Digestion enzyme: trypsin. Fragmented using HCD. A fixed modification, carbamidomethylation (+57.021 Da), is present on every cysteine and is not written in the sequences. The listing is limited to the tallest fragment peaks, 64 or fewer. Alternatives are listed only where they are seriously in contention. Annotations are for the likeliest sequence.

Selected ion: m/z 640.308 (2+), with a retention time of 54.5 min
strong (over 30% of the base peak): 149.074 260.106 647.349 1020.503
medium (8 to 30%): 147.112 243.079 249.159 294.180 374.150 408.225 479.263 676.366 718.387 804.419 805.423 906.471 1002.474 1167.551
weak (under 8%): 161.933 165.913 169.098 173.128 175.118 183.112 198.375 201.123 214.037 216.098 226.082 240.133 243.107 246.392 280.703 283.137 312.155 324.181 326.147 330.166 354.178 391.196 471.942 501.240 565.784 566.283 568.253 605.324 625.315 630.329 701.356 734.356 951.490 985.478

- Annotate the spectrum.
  {"147.11": "y1 +K", "294.18": "y2 +F", "408.23": "y3 +N", "479.26": "y4 +A", "647.35": "y6 +PA", "324.18": "y6^2", "718.39": "y7 +A", "805.42": "y8 +S", "906.47": "y9 +T", "1020.50": "y10 +N", "260.11": "b2 +MQ", "374.15": "b3 +N", "391.20": "y3-NH3", "630.33": "y6-NH3", "701.36": "y7-NH3", "565.78": "y11-H2O^2", "566.28": "y11-NH3^2", "243.08": "b2-NH3", "169.10": "int AP", "216.10": "int NT", "240.13": "int APA", "243.11": "int QN", "354.18": "int PAAN"}

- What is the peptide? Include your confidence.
  - MQNTSAPAANFK - firm
Probably mixed in: ISEFQASQTAAK (2+, m/z 640.83): b2 201.12, b3 330.17, y6 605.32, y7 676.37, y8 804.42, y9 951.49